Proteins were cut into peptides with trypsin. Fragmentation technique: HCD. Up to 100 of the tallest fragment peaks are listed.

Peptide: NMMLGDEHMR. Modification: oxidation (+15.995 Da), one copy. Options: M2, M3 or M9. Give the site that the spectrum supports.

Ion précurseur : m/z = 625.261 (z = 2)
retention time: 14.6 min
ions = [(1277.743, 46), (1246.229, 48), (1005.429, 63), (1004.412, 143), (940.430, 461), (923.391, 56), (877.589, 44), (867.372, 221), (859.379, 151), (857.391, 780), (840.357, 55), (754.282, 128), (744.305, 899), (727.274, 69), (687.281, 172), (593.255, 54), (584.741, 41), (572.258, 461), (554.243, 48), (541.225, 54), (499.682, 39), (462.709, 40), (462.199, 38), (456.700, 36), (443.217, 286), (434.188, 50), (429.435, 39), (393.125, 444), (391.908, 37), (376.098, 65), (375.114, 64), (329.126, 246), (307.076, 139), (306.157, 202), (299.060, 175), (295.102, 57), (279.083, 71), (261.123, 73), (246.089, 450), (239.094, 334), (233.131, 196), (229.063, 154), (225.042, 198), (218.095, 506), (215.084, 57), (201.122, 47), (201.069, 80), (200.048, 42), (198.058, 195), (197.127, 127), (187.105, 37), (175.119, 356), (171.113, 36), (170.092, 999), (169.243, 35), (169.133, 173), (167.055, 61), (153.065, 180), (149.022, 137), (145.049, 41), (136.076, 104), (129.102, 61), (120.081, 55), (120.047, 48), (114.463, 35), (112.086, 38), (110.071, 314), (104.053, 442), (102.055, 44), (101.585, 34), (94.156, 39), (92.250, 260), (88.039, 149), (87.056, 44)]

A modification at M3 accounts for b2 at 246.089 and y8 at 1004.412, whereas one at M2 does not. The observation of y4 at 572.258, y6 at 744.305 and y7 at 857.391 is consistent with M3 and inconsistent with M9. Position of the modification: M3. Written out: NMM[Oxidation]LGDEHMR.

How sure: almost certain, 99%
Peak identities: 175.119 -> y1 | 306.157 -> y2 | 443.217 -> y3 | 572.258 -> y4 | 687.281 -> y5 | 744.305 -> y6 | 857.391 -> y7 | 1004.412 -> y8 | 246.089 -> b2 | 393.125 -> b3 | 554.243 -> y4-18 | 727.274 -> y6-17 | 840.357 -> y7-17 | 940.430 -> y8-64 | 229.063 -> b2-17 | 329.126 -> b3-64 | 375.114 -> b3-18 | 376.098 -> b3-17 | 87.056 -> a1 | 218.095 -> a2 | 593.255 -> p-64^2 | 171.113 -> int LG | 233.131 -> int M[Oxidation]L-28 | 261.123 -> int M[Oxidation]L | 279.083 -> int MM[Oxidation] | 88.039 -> Imm-D | 102.055 -> Imm-E | 104.053 -> Imm-M | 110.071 -> Imm-H | 112.086 -> Imm-R-17